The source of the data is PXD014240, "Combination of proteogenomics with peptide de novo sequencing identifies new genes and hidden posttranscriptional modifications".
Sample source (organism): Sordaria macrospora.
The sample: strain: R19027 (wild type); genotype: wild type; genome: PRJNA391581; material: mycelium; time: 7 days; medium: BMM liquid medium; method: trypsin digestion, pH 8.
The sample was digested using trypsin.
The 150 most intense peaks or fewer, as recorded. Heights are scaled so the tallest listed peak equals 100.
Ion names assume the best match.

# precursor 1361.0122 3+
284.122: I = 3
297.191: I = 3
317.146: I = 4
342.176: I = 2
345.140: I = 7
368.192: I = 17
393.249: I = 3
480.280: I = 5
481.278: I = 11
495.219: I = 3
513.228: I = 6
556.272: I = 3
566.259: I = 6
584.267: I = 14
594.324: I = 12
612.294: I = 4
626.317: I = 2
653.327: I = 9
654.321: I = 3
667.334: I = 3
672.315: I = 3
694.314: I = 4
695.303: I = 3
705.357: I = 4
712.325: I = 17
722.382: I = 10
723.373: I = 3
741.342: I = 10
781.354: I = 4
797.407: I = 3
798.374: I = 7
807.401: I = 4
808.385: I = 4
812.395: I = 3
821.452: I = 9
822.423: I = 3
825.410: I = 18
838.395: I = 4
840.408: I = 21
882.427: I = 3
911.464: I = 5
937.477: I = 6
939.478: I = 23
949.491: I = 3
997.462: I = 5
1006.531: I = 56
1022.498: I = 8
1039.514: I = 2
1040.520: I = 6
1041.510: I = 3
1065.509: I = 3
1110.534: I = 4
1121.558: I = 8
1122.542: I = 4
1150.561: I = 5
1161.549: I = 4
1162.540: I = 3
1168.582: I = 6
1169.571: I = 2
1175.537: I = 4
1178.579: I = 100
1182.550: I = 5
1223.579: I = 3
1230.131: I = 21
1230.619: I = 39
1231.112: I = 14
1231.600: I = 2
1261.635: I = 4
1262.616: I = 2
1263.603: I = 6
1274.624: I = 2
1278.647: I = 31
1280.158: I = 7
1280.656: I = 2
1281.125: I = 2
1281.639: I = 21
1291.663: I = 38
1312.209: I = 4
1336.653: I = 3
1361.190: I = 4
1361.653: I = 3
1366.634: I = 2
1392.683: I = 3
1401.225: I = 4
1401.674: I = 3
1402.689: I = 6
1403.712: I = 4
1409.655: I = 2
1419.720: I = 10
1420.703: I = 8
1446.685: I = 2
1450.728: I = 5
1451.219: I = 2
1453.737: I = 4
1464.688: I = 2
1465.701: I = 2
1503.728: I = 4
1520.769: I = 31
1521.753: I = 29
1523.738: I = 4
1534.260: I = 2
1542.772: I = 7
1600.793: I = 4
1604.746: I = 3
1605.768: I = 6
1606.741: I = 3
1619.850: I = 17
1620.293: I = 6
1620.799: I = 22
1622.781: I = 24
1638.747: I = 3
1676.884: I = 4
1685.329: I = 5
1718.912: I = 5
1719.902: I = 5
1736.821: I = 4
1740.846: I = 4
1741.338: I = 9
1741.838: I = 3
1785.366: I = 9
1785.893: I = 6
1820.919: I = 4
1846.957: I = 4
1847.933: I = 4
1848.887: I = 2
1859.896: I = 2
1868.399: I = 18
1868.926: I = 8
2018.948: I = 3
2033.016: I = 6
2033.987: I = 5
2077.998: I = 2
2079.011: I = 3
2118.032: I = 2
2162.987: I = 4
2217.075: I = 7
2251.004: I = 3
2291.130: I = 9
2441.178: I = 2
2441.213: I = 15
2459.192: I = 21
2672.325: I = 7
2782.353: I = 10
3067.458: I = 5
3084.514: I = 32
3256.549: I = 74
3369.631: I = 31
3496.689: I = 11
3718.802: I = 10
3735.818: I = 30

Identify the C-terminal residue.
Lysine, written K.

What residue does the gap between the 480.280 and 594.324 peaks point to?
Delta = 114.044; match: asparagine (N) (residue mass 114.043).

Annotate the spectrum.
393.25 y3+ +FVK, 480.28 y4+ +S, 594.32 y5+ +N, 722.38 y6+ +Q, 821.45 y7+ +V, 949.49 y8+ +Q, 1006.53 y9+ +G, 1121.56 y10+ +D, 1178.58 y11+ +G, 1291.66 y12+ +I, 1419.72 y13+ +Q, 1520.77 y14+ +T, 1619.85 y15+ +V, 1718.91 y16+ +V, 1847.93 y17+ +E, 2033.99 y19+ +GE, 2291.13 y21+ +KE, 2459.19 y23+ +PA, 1230.13 y23++, 2672.33 y25+ +NV, 1336.65 y25++, 3084.51 y29+, 1542.77 y29++, 3256.55 y31+ +GD, 3369.63 y32+ +I, 1685.33 y32++, 1868.93 y36++, 345.14 b4+, 513.23 b6+ +PA, 584.27 b7+ +A, 712.33 b8+ +Q, 825.41 b9+ +I, 882.43 b10+ +G, 997.46 b11+ +D, 1182.55 b13+ +GQ, 1409.66 b15+ +VQ, 1523.74 b16+ +N, 1622.78 b17+ +V, 1281.13 b26++, 705.36 y6-NH3+, 1161.55 y11-NH3+, 1274.62 y12-NH3+, 1402.69 y13-NH3+, 1503.73 y14-NH3+, 2441.21 y23-H2O+, 2782.35 y26-H2O+, 1534.26 y29-NH3++, 1620.29 y31-NH3++, 1740.85 y33-NH3++, 3718.80 y36-H2O+, 495.22 b6-H2O+, 566.26 b7-H2O+, 694.31 b8-H2O+, 695.30 b8-NH3+, 807.40 b9-H2O+, 808.39 b9-NH3+, 1263.60 b14-H2O+, 1604.75 b17-H2O+, 1605.77 b17-NH3+, 2217.08 b23-NH3+, 317.15 a4+, 556.27 a7+, 284.12 int(GEP), 297.19 int(PAK), 342.18 int(VQN), 368.19 int(PAAQ), 481.28 int(PAAQI), 612.29 int(PAKEGE), 1620.80 y31-NH3++ isotope, 1719.90 y16+ isotope, 1741.34 y33-NH3++ isotope, 1741.84 y33-NH3++ 2nd isotope

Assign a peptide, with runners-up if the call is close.
SAGEPAAQIGDGQVQNVPAKEGEEVVTQIGDGQVQNSFVK 0.99

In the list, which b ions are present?
b4, b6, b7, b8, b9, b10, b11, b13, b15, b16, b17 and b26.

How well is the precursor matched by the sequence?
The expected m/z is 1361.0085, making the error +2.7 ppm.